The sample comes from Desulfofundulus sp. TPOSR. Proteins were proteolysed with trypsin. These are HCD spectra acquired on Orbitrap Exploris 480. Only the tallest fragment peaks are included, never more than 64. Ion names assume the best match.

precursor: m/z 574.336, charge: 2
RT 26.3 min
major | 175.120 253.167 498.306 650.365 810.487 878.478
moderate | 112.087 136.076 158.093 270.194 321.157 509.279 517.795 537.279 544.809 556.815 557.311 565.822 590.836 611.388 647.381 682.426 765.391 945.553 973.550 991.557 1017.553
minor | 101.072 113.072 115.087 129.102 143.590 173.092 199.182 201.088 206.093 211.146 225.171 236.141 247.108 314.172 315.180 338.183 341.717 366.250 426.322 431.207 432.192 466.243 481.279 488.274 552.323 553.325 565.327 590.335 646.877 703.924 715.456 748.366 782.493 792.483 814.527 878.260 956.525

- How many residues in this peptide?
  Residues: 9.

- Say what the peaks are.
  m/z 175.120: y1 +R
m/z 338.183: y2 +Y
m/z 466.243: y3 +Q
m/z 537.279: y4 +A
m/z 650.365: y5 +L
m/z 765.391: y6 +D
m/z 878.478: y7 +L
m/z 517.795: y8^2+ +R
m/z 270.194: b2 +LR
m/z 498.306: b4 +LD
m/z 611.388: b5 +L
m/z 682.426: b6 +A
m/z 341.717: b6^2+
m/z 810.487: b7 +Q
m/z 973.550: b8 +Y
m/z 158.093: y1-17
m/z 321.157: y2-17
m/z 748.366: y6-17
m/z 1017.553: y8-17
m/z 509.279: y8-17^2+
m/z 253.167: b2-17
m/z 366.250: b3-17
m/z 481.279: b4-17
m/z 792.483: b7-18
m/z 956.525: b8-17
m/z 782.493: a7
m/z 945.553: a8
m/z 565.327: prec-18^2+
m/z 565.822: prec-17^2+
m/z 101.072: imm. Q
m/z 112.087: imm. R-17
m/z 136.076: imm. Y

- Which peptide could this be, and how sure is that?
    LRLDLAQYR, 99%

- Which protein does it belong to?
  ATP synthase subunit alpha (atpA, A0A6N7IV09, Desulfofundulus thermobenzoicus), residues 388 to 396 (other genes whose proteins hold it: 1).

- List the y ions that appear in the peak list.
  y1, y2, y3, y4, y5, y6, y7 and y8.

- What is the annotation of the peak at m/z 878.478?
  m/z 878.478 is assigned as y7, that is, the last 7 residues (LDLAQYR), charge 1+.